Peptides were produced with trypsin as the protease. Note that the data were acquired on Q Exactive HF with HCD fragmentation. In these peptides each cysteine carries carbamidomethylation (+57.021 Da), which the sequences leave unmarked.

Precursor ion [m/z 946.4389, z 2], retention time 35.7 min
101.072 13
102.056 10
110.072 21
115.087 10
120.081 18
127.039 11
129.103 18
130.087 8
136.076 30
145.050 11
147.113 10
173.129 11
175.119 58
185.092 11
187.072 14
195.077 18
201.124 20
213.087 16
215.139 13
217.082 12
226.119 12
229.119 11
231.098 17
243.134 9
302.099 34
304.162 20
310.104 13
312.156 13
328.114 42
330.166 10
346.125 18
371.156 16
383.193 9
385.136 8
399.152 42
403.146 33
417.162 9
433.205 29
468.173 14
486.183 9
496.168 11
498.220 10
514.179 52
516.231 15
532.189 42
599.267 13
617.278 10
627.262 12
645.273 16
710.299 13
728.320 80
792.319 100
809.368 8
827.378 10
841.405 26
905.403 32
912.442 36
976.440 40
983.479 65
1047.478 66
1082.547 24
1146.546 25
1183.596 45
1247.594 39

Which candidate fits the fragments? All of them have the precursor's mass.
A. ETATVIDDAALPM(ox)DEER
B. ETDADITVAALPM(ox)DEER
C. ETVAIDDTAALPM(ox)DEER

Answer: B
Matched fragment ions of the b and y series: 8 for A, 14 for B and 9 for C.

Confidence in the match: confident
Annotation: 792.319 (y6), 728.320 (y6-CH4SO), 1047.478 (y9), 983.479 (y9-CH4SO), 175.119 (y1), 514.179 (b5-H2O), 1183.596 (y11-CH4SO), 328.114 (b3-H2O), 532.189 (b5), 399.152 (b4-H2O), 976.440 (y8), 1247.594 (y11), 912.442 (y8-CH4SO), 302.099 (DAD internal), 403.146 (TDAD internal), 905.403 (y7), 433.205 (y3), 841.405 (y7-CH4SO), 1146.546 (y10), 1082.547 (y10-CH4SO), 304.162 (y2), 201.124 (TV internal), 346.125 (b3), 231.098 (b2), 645.273 (b6), 213.087 (b2-H2O), 187.072 (DA internal), 312.156 (DIT-H2O internal), 215.139 (IT internal), 627.262 (b6-H2O), 217.082 (TD internal), 173.129 (TV-CO internal), 229.119 (DI internal), 827.378 (b8-H2O), 102.056 (a1), 330.166 (DIT internal), 617.278 (a6), 417.162 (b4)